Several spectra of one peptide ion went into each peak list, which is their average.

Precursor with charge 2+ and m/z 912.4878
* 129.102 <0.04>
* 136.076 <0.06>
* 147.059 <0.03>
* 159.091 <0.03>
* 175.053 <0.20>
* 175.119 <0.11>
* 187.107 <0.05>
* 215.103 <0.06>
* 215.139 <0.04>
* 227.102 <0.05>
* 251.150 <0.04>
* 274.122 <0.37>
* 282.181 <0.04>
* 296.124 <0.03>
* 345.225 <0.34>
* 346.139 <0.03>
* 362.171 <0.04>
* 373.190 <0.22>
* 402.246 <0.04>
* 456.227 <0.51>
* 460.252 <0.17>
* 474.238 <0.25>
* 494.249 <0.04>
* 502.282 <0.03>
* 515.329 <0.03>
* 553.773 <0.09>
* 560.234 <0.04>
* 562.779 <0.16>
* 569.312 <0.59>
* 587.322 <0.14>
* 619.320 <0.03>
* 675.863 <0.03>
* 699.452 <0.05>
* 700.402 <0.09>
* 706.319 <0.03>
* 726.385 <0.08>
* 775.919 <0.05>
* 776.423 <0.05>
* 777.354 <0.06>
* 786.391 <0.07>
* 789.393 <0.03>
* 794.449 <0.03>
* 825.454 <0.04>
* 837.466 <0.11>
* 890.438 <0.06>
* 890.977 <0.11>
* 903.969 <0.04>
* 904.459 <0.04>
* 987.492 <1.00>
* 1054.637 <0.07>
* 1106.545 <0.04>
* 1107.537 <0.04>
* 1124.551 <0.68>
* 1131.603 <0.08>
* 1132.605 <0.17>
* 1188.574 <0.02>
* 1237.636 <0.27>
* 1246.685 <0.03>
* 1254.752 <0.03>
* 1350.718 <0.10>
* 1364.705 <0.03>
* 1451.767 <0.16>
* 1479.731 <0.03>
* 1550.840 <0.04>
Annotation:
y1	175.119
y3	402.246
y4	515.329
y6	699.452
parent-NH3^2	903.969
parent-NH3^2 isotope	904.459
y9	1054.637
y11	1254.752
Leading candidate: C[Pyro-carbamidomethyl]VTPESINQIALLQVR, probability 90%
Modified residues: cyclised carbamidomethylation on C1 | Calculated mass: 1822.9611 Da | Intensity explained: 6%

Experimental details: Species of origin: Escherichia coli. Acquired with HCD fragmentation.